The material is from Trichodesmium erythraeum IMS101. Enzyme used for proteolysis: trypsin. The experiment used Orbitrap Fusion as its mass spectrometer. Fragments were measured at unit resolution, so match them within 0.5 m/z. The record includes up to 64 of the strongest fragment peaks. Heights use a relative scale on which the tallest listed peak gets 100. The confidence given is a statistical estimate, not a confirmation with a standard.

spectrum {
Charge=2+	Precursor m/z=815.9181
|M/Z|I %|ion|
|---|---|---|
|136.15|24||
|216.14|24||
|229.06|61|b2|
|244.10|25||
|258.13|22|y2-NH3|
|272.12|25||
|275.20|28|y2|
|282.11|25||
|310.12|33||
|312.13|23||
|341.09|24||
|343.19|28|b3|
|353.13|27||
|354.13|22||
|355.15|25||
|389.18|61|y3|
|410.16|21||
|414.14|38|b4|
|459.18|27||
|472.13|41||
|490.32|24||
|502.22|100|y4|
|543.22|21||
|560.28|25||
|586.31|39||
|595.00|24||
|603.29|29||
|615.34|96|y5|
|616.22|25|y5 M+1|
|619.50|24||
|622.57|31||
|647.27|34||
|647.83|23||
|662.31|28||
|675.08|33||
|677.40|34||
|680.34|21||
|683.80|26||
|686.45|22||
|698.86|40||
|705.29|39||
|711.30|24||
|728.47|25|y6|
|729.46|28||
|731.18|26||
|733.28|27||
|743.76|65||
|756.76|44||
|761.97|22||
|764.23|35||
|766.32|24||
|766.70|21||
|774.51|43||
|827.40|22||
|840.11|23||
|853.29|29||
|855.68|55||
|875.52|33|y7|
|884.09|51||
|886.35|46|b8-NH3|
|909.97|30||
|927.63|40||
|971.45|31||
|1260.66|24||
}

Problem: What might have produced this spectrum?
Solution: NNNANNNFIILNQK (secure)

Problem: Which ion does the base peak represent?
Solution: The peak at m/z 502.22 is the ion y4, which here means the last 4 residues (LNQK), charge 1+.

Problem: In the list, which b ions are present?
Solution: b2, b3 and b4.